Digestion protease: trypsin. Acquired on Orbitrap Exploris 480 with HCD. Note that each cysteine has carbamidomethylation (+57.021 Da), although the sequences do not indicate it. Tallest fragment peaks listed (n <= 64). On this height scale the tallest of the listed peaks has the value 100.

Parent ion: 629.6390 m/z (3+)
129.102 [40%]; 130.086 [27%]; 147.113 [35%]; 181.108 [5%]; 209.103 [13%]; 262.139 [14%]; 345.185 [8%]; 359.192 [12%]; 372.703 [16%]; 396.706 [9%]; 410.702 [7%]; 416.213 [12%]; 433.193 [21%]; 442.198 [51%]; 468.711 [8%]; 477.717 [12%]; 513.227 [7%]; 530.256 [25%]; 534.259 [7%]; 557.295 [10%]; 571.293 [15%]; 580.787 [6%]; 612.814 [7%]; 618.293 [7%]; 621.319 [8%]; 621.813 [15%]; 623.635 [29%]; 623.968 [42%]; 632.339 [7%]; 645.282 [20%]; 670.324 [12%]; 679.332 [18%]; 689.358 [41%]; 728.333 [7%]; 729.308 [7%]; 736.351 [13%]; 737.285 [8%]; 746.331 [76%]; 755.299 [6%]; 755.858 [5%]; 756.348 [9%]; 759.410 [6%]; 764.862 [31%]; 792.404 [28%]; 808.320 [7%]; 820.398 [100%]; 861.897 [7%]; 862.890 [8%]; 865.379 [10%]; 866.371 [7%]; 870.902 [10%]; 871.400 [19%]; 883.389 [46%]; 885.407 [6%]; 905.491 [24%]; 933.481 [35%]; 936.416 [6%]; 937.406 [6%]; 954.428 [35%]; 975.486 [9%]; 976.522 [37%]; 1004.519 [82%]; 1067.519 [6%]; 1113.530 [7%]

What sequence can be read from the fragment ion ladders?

The 3+ precursor at m/z 629.6390 corresponds to a neutral mass of 1885.895 Da.

y series read C-terminus first; origin at water plus a proton (19.018):
y1 147.113: +128.095 = K
y2 262.139: +115.026 = D
y3 359.192: +97.053 = P
y4 416.213: +57.021 = G
y5 530.256: +114.043 = N
y6 645.282: +115.026 = D
y7 746.331: +101.049 = T
y8 883.389: +137.058 = H
y9 954.428: +71.039 = A
y10 1067.519: +113.091 = L/I
MH+ minus the last y ion: 819.38 = a stretch of undetermined residues

The b ions, taken from the N-terminus, build up from a proton (1.007):
b(n) 345.185: +344.178 = a stretch of undetermined residues
b(n) 632.339: +287.154 = possibly M + R
b(n) 689.358: +57.019 = G
b(n) 820.398: +131.040 = M
b(n) 933.481: +113.083 = L/I
b(n) 1004.519: +71.038 = A

What the steps support is <344.178><287.154>GMLAHTDNGPDK; they leave the rest open. Mass does not tell L from I, so L stands for either.

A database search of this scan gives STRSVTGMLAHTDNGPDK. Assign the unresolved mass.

STR weighs 344.181, for the gap of 344.178.
SVT weighs 287.148, for the gap of 287.154.
Its calculated mass is 1885.895 Da, and the precursor gives 1885.895.

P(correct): 0.99
Ion assignments:
mz,ion
129.102,y(1)-H2O
130.086,y(1)-NH3
147.113,y(1)
181.108,internal AH-CO
209.103,internal AH
262.139,y(2)
345.185,b(3)
359.192,y(3)
410.702,b(8)^2
416.213,y(4)
433.193,y(8)-H2O^2
442.198,y(8)^2
468.711,y(9)-H2O^2
477.717,y(9)^2
513.227,y(5)-NH3
530.256,y(5)
534.259,y(10)^2
571.293,b(11)^2
612.814,b(12)-H2O^2
621.813,b(12)^2
623.635,precursor-H2O^3
623.968,precursor-NH3^3
632.339,b(6)
645.282,y(6)
670.324,b(13)-H2O^2
679.332,b(13)^2
689.358,b(7)
729.308,y(7)-NH3
736.351,b(14)^2
746.331,y(7)
755.858,b(15)-H2O^2
756.348,b(15)-NH3^2
764.862,b(15)^2
792.404,a(8)
820.398,b(8)
861.897,b(17)-H2O^2
865.379,y(8)-H2O
866.371,y(8)-NH3
870.902,b(17)^2
871.400,b(17)^2+i
883.389,y(8)
905.491,a(9)
933.481,b(9)
936.416,y(9)-H2O
937.406,y(9)-NH3
954.428,y(9)
976.522,a(10)
1004.519,b(10)
1067.519,y(10)